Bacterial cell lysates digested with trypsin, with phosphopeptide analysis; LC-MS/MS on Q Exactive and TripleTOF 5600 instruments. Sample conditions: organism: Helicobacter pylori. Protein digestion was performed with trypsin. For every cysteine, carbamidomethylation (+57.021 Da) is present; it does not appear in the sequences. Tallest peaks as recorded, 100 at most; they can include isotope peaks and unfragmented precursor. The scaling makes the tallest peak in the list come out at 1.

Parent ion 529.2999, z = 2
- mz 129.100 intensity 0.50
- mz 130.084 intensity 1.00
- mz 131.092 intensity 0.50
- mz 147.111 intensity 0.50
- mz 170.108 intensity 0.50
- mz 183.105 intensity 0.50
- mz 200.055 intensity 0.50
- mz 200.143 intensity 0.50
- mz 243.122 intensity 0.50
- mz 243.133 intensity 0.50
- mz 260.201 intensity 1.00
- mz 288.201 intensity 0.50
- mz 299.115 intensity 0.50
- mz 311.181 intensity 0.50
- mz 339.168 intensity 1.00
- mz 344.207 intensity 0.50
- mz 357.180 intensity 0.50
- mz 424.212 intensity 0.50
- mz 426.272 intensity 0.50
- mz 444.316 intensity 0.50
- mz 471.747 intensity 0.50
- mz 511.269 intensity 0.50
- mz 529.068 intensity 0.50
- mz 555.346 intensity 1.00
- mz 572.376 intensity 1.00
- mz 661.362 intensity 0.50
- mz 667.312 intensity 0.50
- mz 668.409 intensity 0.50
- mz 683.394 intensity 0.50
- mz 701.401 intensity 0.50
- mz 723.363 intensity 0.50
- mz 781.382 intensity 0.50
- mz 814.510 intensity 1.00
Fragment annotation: 147.111 y1; 260.201 y2; 444.316 y4; 572.376 y5; 814.510 y7; 357.180 b3; 130.084 y1-17; 555.346 y5-17; 339.168 b3-18; 667.312 b6-18; 781.382 b7-17; 243.133 internal LE; 426.272 internal QAIL
Candidates:
  ENLEQAILK, very strong, 99%
Calculated monoisotopic mass: 1056.5815 Da
Mass error: +3.5 ppm
Share of listed intensity explained: 49%
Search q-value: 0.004